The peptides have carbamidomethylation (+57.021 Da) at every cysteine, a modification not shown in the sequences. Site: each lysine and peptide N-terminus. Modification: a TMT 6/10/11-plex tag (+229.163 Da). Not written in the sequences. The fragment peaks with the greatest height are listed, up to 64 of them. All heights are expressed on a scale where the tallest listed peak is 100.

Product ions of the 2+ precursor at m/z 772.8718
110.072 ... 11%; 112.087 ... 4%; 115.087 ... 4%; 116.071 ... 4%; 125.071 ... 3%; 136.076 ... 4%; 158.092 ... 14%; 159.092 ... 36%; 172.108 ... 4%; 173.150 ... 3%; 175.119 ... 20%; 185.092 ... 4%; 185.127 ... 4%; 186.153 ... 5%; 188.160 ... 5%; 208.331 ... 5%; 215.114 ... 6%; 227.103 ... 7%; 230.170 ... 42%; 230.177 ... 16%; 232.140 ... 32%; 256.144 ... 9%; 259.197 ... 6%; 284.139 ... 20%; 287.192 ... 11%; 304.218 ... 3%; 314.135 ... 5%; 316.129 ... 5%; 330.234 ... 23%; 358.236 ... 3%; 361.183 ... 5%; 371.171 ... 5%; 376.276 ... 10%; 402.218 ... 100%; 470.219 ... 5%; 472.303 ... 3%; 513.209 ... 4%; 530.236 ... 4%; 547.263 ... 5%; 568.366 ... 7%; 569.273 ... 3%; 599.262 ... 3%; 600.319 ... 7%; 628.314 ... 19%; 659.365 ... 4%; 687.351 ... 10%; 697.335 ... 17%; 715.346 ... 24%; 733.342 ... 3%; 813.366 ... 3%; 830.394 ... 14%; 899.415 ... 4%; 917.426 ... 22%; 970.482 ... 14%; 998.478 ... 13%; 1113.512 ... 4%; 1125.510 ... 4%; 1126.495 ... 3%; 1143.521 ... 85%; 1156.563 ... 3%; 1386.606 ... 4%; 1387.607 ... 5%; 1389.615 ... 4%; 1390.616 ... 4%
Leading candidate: GDPESPWWEGR 0.99
Error: +2.1 ppm
Cleavages seen: 9 of 10
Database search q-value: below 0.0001
Taxon: Homo sapiens
Observed mass: 1543.729 Da
Order taken from the database: P3-E4
Marked peaks: 112.087 imm(R-NH3), 158.092 y1-NH3, 159.092 imm(W), 175.119 y1, 185.092 internal SP, 215.114 y2-NH3, 227.103 internal PE, 230.170 cleaved tag, 232.140 y2, 256.144 internal PW-CO, 259.197 a1, 284.139 internal PW, 287.192 b1, 314.135 internal PES, 316.129 internal WE, 361.183 y3, 371.171 internal SPW, 402.218 b2, 470.219 internal PWW, 530.236 y4-NH3, 547.263 y4, 599.262 internal PWWE, 600.319 a4, 628.314 b4, 687.351 a5, 697.335 b5-H2O, 715.346 b5, 733.342 y5, 813.366 y6-NH3, 830.394 y6, 899.415 y7-H2O, 917.426 y7, 970.482 a7, 998.478 b7, 1125.510 y9-H2O, 1126.495 y9-NH3, 1143.521 y9

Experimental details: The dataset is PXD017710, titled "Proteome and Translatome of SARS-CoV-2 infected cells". Sample from Homo sapiens. Sample details: run type: fraction series; material: cells; fraction: 3. Enzyme used for proteolysis: trypsin. The fragmentation method was HCD, and the measurements were made on Q Exactive HF.